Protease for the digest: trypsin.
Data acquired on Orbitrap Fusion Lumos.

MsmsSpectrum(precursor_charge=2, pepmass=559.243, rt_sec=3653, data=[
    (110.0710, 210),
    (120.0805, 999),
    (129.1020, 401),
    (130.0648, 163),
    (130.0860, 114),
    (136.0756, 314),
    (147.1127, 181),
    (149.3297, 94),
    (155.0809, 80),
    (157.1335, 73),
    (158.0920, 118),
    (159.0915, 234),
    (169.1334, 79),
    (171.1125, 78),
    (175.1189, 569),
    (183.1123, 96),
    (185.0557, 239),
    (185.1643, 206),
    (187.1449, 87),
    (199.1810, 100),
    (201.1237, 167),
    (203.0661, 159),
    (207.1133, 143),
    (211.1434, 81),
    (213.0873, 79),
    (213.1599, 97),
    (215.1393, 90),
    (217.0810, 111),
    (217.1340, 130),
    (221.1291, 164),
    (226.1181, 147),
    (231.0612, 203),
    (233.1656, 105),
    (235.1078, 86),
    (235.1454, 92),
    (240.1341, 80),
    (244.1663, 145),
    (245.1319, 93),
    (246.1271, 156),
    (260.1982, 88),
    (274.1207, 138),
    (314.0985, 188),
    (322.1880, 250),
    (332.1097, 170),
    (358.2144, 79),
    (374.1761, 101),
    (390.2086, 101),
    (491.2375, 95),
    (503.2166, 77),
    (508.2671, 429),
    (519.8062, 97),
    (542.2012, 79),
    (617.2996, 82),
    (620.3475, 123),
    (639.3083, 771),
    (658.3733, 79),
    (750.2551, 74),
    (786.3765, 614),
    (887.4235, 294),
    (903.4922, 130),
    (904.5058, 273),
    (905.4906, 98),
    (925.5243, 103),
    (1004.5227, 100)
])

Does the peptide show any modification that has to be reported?
No, none.

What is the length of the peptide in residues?
8 residues in total.

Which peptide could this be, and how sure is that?
  DDTFMWFR | almost certain

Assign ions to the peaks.
ion	m/z
immonium F	120.0805
y_4	639.3083
y_5	786.3765
y_1	175.1189
y_3	508.2671
y_6	887.4235
y_2	322.1880
immonium W	159.0915
b_2	231.0612
b_3-H2O	314.0985
b_3	332.1097
a_2	203.0661
y_1-NH3	158.0920
internal DT	217.0810
y_3-NH3	491.2375

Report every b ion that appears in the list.
b2 and b3.

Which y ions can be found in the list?
y1, y2, y3, y4, y5 and y6.

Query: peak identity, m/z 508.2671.
For m/z 508.2671, the assignment is y_3: the last 3 residues (WFR), charge 1+.

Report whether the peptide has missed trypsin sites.
No missed sites.